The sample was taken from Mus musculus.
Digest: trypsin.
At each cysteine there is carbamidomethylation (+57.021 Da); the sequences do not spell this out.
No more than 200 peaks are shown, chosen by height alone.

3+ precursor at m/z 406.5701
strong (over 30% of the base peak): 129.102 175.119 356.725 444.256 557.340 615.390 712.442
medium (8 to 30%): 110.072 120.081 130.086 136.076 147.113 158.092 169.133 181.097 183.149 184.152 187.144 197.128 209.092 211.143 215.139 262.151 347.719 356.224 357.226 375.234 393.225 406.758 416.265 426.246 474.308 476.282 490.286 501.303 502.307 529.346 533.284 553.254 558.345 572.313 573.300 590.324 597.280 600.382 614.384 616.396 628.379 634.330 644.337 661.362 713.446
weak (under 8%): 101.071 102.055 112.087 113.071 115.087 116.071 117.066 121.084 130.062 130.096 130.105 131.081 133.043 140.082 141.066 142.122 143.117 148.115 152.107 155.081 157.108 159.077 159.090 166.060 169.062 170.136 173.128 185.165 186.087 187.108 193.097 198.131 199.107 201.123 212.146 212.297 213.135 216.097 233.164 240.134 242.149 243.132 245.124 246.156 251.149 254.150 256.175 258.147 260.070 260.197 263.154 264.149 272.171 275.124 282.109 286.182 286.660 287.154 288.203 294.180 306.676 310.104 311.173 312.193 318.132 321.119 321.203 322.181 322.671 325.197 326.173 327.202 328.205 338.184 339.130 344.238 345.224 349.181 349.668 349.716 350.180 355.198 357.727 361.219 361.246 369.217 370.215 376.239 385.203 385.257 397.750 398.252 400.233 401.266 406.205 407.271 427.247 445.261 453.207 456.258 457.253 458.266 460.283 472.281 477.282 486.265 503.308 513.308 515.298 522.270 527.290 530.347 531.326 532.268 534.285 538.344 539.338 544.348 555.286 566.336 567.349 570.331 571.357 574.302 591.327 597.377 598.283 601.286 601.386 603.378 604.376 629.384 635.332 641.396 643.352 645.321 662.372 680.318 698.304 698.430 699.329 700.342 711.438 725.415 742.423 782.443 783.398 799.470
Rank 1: RVSTLANTLSR
Assignment confidence: near certain, 99%
Modifications: none | Formula: C50H92N18O17 | Monoisotopic mass: 1216.6888 Da | Precursor mass error: -0.3 ppm | Bonds covered: 8 of 10 | Protein match: Perilipin-1 (Plin1, Q8CGN5) | Position in protein: 220-230 | Protein's organism: Mus musculus | Observed mass: 1216.688 Da
Ion assignments:
immonium R-NH3	112.09
b2-NH3²⁺	120.08
y1-H2O	157.11
y1-NH3	158.09
y1	175.12
y2-NH3	245.12
b2	256.18
y2	262.15
y2 iso1	263.15
y5-H2O²⁺	286.66
y5-NH3²⁺	287.15
y6-H2O²⁺	322.18
y6-NH3²⁺	322.67
b3-H2O	325.20
y3-H2O	357.23
y3	375.23
y3 iso1	376.24
b4-H2O	426.25
b4-H2O iso1	427.25
b4	444.26
b4 iso1	445.26
y4	476.28
y4 iso1	477.28
a5	529.35
a5 iso1	530.35
b5	557.34
b5 iso1	558.35
y5-H2O	572.31
y5-NH3	573.30
y5-NH3 iso1	574.30
y5	590.32
y5 iso1	591.33
a6	600.38
a6 iso1	601.39
b6	628.38
b6 iso1	629.38
y6-H2O	643.35
y6-NH3	644.34
y6	661.36
b7	742.42